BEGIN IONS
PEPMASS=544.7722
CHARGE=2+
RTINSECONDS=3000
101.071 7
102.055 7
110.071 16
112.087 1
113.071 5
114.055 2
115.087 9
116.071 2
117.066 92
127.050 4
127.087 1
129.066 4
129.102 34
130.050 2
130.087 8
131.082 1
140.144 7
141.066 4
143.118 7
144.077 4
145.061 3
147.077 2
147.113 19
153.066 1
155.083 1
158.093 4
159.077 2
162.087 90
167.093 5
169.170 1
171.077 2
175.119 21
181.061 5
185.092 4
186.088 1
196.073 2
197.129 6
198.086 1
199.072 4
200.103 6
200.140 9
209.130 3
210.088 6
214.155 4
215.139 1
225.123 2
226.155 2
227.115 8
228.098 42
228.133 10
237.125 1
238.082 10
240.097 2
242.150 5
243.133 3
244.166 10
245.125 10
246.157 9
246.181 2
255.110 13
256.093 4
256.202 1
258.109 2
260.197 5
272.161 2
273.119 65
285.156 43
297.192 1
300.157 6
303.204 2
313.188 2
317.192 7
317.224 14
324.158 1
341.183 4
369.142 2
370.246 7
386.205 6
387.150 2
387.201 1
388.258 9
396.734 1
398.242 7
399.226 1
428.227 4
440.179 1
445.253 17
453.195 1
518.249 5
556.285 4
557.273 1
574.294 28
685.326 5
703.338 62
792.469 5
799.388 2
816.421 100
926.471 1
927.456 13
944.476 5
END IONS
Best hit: (+57.02)-SQLEEQAAR
Confidence in the match: strong
PTMs: carbamidomethylation on the N-terminus
Molecular formula: C43H73N15O18
Matched intensity: 52%
Bonds covered: 8 of 8
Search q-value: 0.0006
Source protein: Keratin, type II cytoskeletal 80 (KRT80, Q6KB66)
Organism: Homo sapiens
Measured neutral mass: 1087.530 Da
Peak assignments:
* 101.071 = imm(Q)
* 102.055 = imm(E)
* 112.087 = imm(R-NH3)
* 117.066 = a(1)+
* 145.061 = b(1)+
* 158.093 = y(1)-NH3+
* 175.119 = y(1)+
* 200.103 = QA internal
* 214.155 = QL-CO internal
* 215.139 = LE-CO internal
* 225.123 = LE-H2O internal
* 240.097 = EQ-H2O internal
* 242.150 = QL internal
* 243.133 = LE internal
* 245.125 = a(2)+
* 246.157 = y(2)+
* 255.110 = b(2)-H2O+
* 256.093 = b(2)-NH3+
* 258.109 = EQ internal
* 273.119 = b(2)+
* 317.192 = y(3)+
* 369.142 = EEQ-H2O internal
* 386.205 = b(3)+
* 387.150 = EEQ internal
* 428.227 = y(4)-NH3+
* 445.253 = y(4)+
* 556.285 = y(5)-H2O+
* 557.273 = y(5)-NH3+
* 574.294 = y(5)+
* 685.326 = y(6)-H2O+
* 703.338 = y(6)+
* 799.388 = y(7)-NH3+
* 816.421 = y(7)+
* 926.471 = y(8)-H2O+
* 927.456 = y(8)-NH3+
* 944.476 = y(8)+

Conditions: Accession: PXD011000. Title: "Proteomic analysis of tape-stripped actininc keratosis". The specimen is from Homo sapiens. The sample: material: skin stratum corneum (tape strip); clinical group: normal skin. Proteolysis: trypsin. Spectra were acquired by HCD fragmentation; the instrument was Q Exactive.